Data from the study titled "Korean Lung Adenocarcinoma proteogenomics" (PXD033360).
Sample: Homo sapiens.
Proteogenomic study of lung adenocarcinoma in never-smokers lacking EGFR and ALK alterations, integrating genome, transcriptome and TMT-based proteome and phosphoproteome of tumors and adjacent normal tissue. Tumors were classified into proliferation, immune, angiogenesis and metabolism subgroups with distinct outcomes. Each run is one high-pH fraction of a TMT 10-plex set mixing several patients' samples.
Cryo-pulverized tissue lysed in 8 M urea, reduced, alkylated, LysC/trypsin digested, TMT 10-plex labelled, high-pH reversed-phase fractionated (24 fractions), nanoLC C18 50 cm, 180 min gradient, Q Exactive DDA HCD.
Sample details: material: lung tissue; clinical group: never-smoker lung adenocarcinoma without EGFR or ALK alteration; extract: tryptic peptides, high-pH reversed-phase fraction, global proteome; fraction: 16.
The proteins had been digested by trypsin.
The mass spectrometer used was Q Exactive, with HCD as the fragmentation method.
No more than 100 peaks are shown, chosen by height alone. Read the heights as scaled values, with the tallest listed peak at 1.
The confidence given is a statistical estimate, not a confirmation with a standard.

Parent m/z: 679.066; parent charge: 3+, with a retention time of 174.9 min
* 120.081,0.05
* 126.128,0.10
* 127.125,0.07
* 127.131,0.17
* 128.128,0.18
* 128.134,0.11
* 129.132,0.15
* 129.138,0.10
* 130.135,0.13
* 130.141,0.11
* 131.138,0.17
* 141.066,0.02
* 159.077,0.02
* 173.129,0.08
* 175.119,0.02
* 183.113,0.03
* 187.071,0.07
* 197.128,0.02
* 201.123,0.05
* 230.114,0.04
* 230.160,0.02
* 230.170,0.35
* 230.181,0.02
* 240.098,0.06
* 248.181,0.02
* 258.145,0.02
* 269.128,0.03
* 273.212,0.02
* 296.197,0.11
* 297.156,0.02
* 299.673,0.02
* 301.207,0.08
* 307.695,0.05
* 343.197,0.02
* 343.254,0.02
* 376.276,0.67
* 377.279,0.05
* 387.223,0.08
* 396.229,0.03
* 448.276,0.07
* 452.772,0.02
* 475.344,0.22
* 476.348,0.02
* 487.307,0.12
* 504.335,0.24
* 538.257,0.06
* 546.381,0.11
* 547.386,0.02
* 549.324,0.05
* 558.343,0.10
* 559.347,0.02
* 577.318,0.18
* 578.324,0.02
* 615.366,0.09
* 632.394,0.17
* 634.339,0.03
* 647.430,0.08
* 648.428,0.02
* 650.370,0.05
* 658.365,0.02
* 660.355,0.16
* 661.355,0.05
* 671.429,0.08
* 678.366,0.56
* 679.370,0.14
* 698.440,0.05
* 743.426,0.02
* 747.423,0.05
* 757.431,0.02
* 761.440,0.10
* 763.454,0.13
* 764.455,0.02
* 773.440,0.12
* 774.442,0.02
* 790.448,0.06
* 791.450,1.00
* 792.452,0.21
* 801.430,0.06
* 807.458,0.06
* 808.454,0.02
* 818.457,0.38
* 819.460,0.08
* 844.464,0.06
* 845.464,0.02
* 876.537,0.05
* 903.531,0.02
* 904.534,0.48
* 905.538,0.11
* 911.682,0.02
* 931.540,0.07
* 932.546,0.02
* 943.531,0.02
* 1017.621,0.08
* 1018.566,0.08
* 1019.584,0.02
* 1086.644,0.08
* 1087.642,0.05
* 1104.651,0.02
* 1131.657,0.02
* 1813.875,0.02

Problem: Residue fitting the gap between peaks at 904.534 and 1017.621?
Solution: Here the gap is 113.087, a match for leucine or isoleucine (L/I) with its residue mass of 113.084.

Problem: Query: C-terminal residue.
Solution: K, lysine.

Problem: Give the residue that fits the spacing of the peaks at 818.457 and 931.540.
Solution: The interval measures 113.083 and matches leucine or isoleucine (L/I), residue mass 113.084.

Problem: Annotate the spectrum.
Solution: 376.276 = y1; 504.335 = y2; 632.394 = y3; 761.440 = y4; 818.457 = y5; 931.540 = y6; 1018.566 = y7; 1131.657 = y8; 301.207 = b1; 448.276 = b2; 577.318 = b3; 791.450 = b5; 904.534 = b6; 1017.621 = b7; 1104.651 = b8; 487.307 = y2-NH3; 615.366 = y3-NH3; 743.426 = y4-H2O; 801.430 = y5-NH3; 660.355 = b4-H2O; 773.440 = b5-H2O; 1086.644 = b8-H2O; 273.212 = a1; 549.324 = a3; 763.454 = a5; 876.537 = a6; 159.077 = internal GE-CO; 173.129 = internal IS-CO; 183.113 = internal IS-H2O; 187.071 = internal GE; 201.123 = internal IS; 258.145 = internal SLG; 120.081 = F immonium; 230.170 = intact tag; 126.128 = reporter ion; 127.125 = reporter ion; 127.131 = reporter ion; 128.128 = reporter ion; 128.134 = reporter ion; 129.132 = reporter ion; 129.138 = reporter ion; 130.135 = reporter ion; 130.141 = reporter ion; 131.138 = reporter ion; 377.279 = y1 iso1; 578.324 = b3 iso1; 661.355 = b4-H2O iso1; 764.455 = a5 iso1; 774.442 = b5-H2O iso1; 792.452 = b5 iso1; 819.460 = y5 iso1; 905.538 = b6 iso1; 932.546 = y6 iso1; 1087.642 = b8-H2O iso1

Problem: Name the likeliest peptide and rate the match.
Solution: (+229.16)-AFETLIISLGEQQK(+229.16) - 99%